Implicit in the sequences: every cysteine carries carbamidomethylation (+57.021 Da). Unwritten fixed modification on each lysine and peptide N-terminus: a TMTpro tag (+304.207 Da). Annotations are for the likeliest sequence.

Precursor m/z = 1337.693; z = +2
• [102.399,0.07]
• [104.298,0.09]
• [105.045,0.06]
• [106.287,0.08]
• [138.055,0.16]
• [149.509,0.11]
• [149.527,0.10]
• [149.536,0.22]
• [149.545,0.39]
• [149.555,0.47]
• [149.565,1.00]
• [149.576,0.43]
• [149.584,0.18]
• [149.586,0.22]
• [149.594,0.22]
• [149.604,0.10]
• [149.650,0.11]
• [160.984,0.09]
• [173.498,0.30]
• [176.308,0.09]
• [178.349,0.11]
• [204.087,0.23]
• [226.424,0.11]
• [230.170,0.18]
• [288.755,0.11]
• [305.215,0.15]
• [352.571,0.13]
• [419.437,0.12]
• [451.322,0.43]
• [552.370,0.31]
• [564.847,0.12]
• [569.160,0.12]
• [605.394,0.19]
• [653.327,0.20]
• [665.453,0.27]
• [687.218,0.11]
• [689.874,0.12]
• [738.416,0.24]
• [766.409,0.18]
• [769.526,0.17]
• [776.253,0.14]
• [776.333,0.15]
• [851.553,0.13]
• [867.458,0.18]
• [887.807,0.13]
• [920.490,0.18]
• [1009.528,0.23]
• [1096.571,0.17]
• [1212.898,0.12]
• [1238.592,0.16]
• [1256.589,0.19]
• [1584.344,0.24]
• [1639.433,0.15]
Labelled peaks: 451.32 = y_1 | 552.37 = y_2 | 665.45 = y_3 | 738.42 = a_4 | 1009.53 = b_7 | 653.33 = b_3 | 1256.59 = b_9 | 766.41 = b_4 | 867.46 = b_5 | 920.49 = b_6-H2O | 1096.57 = b_8 | 1238.59 = b_9-H2O | 305.22 = whole tag | 851.55 = y_5
Suggested sequence: TCSLTAASCPYFCSVLTK, probability 0.90
Mods: only the fixed ones
Formula: C104[13C]14H190N24[15N]4O35S3
Bond coverage: 10 of 17
Source protein: Ribonuclease inhibitor (Rnh1, Q91VI7)
Residues: 317-334
Protein's organism: Mus musculus
Neutral mass: 2673.371 Da

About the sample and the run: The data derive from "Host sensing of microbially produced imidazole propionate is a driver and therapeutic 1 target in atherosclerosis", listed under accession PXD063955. Material from Mus musculus was analysed. The protein sample was treated with trypsin for digestion. The spectra come from Orbitrap Fusion, and fragmentation was by HCD.